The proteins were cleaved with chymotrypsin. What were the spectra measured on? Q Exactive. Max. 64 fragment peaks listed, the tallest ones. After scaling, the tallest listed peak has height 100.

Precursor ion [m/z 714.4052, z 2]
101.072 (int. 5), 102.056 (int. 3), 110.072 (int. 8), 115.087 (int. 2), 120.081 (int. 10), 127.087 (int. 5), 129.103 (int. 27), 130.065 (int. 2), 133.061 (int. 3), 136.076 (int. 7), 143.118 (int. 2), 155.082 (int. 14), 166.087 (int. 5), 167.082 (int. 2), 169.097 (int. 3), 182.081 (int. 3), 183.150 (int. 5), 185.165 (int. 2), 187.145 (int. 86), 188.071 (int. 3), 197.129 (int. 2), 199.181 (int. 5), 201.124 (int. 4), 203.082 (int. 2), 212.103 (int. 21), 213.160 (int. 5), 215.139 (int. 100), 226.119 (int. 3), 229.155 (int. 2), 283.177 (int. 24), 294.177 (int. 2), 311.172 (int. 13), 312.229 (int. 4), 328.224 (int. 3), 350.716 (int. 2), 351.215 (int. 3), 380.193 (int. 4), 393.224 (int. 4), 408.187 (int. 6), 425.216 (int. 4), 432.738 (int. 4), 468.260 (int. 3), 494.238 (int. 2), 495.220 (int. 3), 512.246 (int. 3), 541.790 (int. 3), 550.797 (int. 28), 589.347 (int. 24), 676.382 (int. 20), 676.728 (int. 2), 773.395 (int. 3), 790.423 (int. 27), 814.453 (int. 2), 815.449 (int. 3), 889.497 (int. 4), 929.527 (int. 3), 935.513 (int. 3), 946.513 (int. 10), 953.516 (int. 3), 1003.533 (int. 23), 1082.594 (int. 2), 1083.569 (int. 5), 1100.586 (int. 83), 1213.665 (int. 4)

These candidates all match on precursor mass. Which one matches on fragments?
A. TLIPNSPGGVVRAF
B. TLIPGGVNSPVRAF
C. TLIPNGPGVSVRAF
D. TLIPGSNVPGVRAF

B, peptide TLIPGGVNSPVRAF. Counting the matched b and y ions gives 9 for A, 13 for B, 9 for C and 9 for D.

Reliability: 99%
What each peak is: 120.08 imm F, 127.09 PG-CO internal, 155.08 PG internal, 166.09 y1, 187.15 a2, 197.13 b2-H2O, 212.10 PGG internal, 215.14 b2, 311.17 PGGV internal, 328.22 b3, 393.22 y3, 425.22 PGGVN internal, 512.25 PGGVNS internal, 541.79 y11-H2O++, 550.80 y11++, 589.35 y5, 676.38 y6, 773.40 y7-NH3, 790.42 y7, 889.50 y8, 946.51 y9, 1003.53 y10, 1083.57 y11-NH3, 1100.59 y11, 1213.67 y12